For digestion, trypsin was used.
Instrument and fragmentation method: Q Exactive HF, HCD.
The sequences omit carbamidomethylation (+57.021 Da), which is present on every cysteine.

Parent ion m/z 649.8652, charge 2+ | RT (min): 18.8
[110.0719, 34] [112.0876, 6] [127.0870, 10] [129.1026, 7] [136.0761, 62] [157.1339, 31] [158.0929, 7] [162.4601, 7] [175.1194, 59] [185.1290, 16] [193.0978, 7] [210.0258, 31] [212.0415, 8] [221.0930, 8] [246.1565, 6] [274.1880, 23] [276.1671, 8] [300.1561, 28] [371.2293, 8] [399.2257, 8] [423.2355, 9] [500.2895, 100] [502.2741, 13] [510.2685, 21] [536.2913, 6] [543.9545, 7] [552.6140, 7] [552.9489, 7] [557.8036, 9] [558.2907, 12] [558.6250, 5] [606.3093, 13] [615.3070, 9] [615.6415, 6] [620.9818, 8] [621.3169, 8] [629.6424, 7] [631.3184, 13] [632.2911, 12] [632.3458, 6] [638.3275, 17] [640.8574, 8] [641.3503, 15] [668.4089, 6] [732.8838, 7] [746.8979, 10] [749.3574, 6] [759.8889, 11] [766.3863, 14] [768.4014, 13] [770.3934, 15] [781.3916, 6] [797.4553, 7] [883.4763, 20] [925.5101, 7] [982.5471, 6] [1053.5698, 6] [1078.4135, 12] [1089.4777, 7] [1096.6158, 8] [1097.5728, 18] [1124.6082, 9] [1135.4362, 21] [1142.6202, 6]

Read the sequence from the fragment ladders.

The precursor ion (m/z 649.8652, charge 2+) has a neutral mass of 1297.716 Da.

Stepping through the y ions from the C-terminus, beginning from water plus a proton (19.018):
y1 175.1194: +156.1016 = R
y2 246.1565: +71.0371 = A
y4 502.2741: +256.1176 = possibly Q + Q
y5 631.3184: +129.0443 = E
Last y ion to MH+: 667.40 = residues not identified by this step

b-ion ladder, read starting at the N-terminus, from a single proton (1.007):
b2 185.1290: +184.1217 = a gap consistent with A + L/I
b3 300.1561: +115.0271 = D
b4 399.2257: +99.0696 = V
b6 668.4089: +269.1832 = a gap consistent with L/I + R
b7 797.4553: +129.0464 = E
b8 925.5101: +128.0548 = Q
b9 1053.5698: +128.0597 = Q
b10 1124.6082: +71.0384 = A
Final b -> MH+ less water: 156.10 = R

Result: [184.1217]DV[269.1832]EQQAR, incomplete where a mass is shown.

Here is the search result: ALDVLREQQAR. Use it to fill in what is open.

AL accounts for the 184.1217 gap (calc. 184.121).
LR accounts for the 269.1832 gap (calc. 269.185).
Calculated mass 1297.710 Da; observed 1297.716 Da.

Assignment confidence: high
Fragment ions:
y1: 175.1194
y2: 246.1565
y4: 502.2741
y5: 631.3184
y8++: 500.2895
y9++: 557.8036
b2: 185.1290
b3: 300.1561
b4: 399.2257
b6: 668.4089
b7: 797.4553
b8: 925.5101
b9: 1053.5698
b10: 1124.6082
y1-NH3: 158.0929
y6-NH3: 770.3934
y7-NH3: 883.4763
y8-NH3: 982.5471
y9-NH3: 1097.5728
a2: 157.1339
a4: 371.2293
a10: 1096.6158
prec-H2O++: 640.8574
prec-NH3++: 641.3503
imm(R-NH3): 112.0876